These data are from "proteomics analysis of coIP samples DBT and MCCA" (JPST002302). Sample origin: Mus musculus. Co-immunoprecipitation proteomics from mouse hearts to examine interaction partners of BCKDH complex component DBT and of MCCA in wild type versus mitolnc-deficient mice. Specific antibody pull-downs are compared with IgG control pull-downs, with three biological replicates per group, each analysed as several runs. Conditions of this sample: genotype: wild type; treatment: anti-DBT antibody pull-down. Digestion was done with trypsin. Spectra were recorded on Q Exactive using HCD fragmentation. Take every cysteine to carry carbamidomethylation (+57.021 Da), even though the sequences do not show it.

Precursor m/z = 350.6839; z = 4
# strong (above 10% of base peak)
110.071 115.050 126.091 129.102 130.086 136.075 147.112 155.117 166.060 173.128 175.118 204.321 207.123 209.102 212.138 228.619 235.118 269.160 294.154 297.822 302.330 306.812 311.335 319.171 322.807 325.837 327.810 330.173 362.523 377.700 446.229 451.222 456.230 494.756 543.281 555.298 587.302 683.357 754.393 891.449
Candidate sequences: {"GGSLPPHAQVHGSR": "99%"}
PTMs: none | Molecular formula: C59H94N22O18 | Error: -3.7 ppm | Share of listed intensity explained: 61% | Bond coverage: 10 of 13 | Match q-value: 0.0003 | Protein: Basement membrane-specific heparan sulfate proteoglycan core protein (Hspg2, E9PZ16) | Protein positions: 2087-2100 | Species: Mus musculus | Order taken from the database: S3-L4, G12-S13
Assignments: 110.071 (imm(H)), 115.050 (b2), 175.118 (y1), 207.123 (int(PH-CO)), 209.102 (int(HA)), 228.619 (y4^2+), 235.118 (int(PH)), 294.154 (int(VHG)), 297.822 (y8^3+), 319.171 (y3), 330.173 (y9^3+), 362.523 (y10^3+), 377.700 (y7^2+), 446.229 (y8^2+), 456.230 (y4), 494.756 (y9^2+), 543.281 (y10^2+), 555.298 (y5), 683.357 (y6), 754.393 (y7), 891.449 (y8)